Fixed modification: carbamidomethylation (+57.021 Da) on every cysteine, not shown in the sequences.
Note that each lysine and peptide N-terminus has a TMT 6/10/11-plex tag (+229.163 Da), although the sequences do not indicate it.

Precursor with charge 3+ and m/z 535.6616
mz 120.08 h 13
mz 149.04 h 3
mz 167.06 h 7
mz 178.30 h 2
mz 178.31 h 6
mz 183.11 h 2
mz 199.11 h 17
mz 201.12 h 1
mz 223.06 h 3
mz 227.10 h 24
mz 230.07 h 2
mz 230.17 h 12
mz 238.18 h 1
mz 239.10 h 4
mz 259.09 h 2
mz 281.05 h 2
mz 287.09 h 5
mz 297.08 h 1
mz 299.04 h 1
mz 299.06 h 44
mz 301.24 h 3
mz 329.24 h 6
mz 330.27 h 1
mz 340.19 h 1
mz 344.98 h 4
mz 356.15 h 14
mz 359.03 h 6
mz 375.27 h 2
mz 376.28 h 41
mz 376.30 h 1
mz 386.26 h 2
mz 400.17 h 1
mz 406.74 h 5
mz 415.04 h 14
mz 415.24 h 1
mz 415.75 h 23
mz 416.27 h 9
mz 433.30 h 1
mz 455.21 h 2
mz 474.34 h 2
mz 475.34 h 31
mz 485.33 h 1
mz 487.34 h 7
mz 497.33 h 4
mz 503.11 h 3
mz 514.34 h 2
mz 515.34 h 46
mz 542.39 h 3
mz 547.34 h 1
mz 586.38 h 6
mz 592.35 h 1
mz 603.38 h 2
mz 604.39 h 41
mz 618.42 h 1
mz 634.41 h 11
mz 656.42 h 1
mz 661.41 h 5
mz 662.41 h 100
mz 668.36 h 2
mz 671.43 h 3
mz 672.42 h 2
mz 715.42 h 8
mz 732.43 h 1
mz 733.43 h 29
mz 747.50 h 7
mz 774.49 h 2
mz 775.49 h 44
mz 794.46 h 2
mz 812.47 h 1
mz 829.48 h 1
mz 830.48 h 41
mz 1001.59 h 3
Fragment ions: y1 at 376.28 | y2 at 475.34 | y2++ at 238.18 | y3 at 604.39 | y4 at 733.43 | y5 at 830.48 | y5++ at 415.75 | b1 at 329.24 | b2 at 416.27 | b3 at 515.34 | b4 at 662.41 | b5 at 775.49 | b7 at 1001.59 | y3-H2O at 586.38 | y4-H2O at 715.42 | y5-H2O at 812.47 | y5-H2O++ at 406.74 | b3-H2O at 497.33 | a1 at 301.24 | a3 at 487.34 | a4 at 634.41 | a5 at 747.50 | PE-CO internal at 199.11 | PE internal at 227.10 | EE internal at 259.09 | LPE internal at 340.19 | PEE internal at 356.15 | PEEV internal at 455.21 | Imm-F at 120.08 | tag ion at 230.17
Rank 1: VSVFLPEEVK 99%
Modifications: only the fixed ones | Elemental formula: C70[13C]8H127N13[15N]2O20 | Monoisotopic mass: 1603.9591 Da | Precursor error: +2.4 ppm | Explained intensity: 78% | Backbone bonds with an ion: 9 of 9 | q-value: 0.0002

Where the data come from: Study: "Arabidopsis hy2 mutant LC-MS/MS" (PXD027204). The sample was obtained from Arabidopsis thaliana. Sample conditions: strain: Col-4; material: seedlings; genotype: wild type; medium: half-strength Murashige and Skoog, 1% sucrose, agar; fraction: 5. The digesting enzyme was trypsin. Setup: Orbitrap Fusion Lumos, HCD.